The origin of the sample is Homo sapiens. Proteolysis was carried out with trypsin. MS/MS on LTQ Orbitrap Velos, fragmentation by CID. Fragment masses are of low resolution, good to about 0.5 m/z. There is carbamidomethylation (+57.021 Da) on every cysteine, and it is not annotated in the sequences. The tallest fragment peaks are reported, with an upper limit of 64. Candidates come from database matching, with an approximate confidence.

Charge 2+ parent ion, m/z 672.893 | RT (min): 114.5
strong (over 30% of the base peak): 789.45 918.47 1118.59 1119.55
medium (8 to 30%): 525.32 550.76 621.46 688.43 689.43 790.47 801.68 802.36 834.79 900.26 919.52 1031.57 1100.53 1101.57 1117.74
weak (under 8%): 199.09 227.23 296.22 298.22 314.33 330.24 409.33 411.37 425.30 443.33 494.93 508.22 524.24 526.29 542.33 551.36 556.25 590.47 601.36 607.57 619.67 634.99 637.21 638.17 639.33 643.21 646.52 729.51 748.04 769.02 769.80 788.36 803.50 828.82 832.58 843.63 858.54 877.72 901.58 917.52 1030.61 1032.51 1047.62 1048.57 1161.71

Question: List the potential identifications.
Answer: IISLETYNLLR(+10.01) (0.99)

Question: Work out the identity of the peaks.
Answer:
- y2, 298.22
- y3, 411.37
- y4, 525.32
- y5, 688.43
- y6, 789.45
- y7, 918.47
- y8, 1031.57
- y9, 1118.59
- b2, 227.23
- b3, 314.33
- b5, 556.25
- b9, 1047.62
- y9-H2O, 1100.53
- y9-H2O++, 550.76
- b3-H2O, 296.22
- b4-H2O, 409.33
- b6-H2O, 639.33
- b7-H2O, 802.36
- b8-NH3, 917.52
- b9-NH3, 1030.61
- a2, 199.09
- y4 13C, 526.29
- y5 13C, 689.43
- y6 13C, 790.47
- b7-H2O 13C, 803.50
- y7 13C, 919.52
- y8 13C, 1032.51
- y9 13C, 1119.55

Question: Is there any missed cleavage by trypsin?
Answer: No, none.